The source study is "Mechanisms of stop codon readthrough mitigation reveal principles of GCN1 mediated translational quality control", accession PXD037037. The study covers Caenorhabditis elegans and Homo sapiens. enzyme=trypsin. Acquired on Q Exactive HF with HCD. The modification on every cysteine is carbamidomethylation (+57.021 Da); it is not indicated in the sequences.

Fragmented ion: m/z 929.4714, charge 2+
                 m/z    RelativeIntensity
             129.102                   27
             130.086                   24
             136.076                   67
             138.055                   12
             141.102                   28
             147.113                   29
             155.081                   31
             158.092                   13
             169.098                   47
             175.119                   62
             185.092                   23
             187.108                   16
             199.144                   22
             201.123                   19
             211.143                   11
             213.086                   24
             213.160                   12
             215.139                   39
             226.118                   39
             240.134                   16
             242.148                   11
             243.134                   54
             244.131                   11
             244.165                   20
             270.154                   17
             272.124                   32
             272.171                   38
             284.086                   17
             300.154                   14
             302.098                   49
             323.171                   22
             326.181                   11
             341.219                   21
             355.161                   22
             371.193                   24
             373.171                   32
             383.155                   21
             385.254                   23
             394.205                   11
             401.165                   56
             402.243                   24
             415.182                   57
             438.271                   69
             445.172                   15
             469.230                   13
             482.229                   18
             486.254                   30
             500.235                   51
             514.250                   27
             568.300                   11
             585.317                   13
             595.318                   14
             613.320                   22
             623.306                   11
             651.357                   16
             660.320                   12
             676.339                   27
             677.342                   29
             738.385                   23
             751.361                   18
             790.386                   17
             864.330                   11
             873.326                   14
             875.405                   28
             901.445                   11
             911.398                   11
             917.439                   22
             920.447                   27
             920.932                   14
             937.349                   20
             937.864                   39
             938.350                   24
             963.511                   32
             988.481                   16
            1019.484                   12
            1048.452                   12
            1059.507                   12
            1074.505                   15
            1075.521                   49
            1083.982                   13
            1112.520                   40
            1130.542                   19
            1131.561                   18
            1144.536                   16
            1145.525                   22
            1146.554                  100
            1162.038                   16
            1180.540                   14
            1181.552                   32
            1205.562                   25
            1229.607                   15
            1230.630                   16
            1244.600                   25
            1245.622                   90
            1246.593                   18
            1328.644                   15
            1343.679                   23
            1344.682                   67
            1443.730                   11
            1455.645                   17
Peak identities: no assignments
Peptide matches: unidentified
Measured neutral mass: 1856.928 Da